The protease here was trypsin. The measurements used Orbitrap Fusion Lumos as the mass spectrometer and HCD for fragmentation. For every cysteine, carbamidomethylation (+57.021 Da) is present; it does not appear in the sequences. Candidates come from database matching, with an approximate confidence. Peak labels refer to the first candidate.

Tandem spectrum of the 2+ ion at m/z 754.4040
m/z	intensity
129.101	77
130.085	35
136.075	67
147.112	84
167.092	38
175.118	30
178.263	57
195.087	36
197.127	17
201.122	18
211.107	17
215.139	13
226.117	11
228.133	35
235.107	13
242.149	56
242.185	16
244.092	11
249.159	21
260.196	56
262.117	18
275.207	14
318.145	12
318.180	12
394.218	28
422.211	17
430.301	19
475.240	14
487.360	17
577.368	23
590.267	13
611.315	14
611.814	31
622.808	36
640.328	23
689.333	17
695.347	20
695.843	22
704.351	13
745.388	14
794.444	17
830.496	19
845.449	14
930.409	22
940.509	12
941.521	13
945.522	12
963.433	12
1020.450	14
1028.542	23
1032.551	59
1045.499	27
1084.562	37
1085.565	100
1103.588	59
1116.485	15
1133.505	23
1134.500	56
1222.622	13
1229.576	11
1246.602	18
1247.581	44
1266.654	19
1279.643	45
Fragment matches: 147.11 is y1, 275.21 is y2, 487.36 is y4, 830.50 is y7, 945.52 is y8, 1032.55 is y9, 1103.59 is y10, 1266.65 is y11, 242.15 is b3, 129.10 is y1-H2O, 130.09 is y1-NH3, 1085.57 is y10-H2O, 745.39 is precursor-H2O 2+, 136.08 is imm(Y)
Proposed sequence: GALYASDVEDVLKK
P(correct): 99%
Molecular formula: C67H110N16O23
Theoretical neutral mass: 1506.7930 Da
Precursor error: +0.3 ppm
Matched intensity: 36%
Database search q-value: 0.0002
Order taken from the database: G1-L3, V8-D10, V11-L12